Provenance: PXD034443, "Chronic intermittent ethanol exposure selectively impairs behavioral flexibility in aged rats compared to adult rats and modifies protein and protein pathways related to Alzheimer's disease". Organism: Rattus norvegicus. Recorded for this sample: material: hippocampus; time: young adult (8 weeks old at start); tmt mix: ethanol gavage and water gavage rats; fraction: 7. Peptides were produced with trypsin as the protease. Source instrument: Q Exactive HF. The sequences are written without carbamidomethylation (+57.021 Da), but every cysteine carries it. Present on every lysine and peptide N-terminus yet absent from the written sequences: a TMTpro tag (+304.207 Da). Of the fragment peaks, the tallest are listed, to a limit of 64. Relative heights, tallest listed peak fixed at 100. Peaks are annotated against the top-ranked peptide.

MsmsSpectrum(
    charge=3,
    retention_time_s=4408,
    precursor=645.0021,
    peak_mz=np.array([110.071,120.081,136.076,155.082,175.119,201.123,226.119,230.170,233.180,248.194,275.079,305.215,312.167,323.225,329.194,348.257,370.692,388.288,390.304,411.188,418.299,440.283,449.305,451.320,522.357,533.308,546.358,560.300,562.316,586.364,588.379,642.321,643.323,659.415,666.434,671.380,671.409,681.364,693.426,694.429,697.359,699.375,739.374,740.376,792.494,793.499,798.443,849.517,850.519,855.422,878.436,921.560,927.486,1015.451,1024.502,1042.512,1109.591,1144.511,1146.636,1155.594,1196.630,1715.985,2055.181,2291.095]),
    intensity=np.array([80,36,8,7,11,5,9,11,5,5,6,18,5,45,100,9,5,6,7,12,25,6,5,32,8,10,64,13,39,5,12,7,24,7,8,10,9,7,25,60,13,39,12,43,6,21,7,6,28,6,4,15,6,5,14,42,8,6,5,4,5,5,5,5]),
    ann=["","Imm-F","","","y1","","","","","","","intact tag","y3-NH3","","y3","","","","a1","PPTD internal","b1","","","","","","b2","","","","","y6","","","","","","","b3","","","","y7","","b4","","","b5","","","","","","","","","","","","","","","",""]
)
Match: IQFVGACNPPTDPGR [very strong]
Modified residues: only the fixed ones; Molecular formula: C78[13C]7H134N22[15N]2O25S; Precursor mass error: -0.2 ppm; Bonds covered: 9 of 14; Observed mass: 1931.984 Da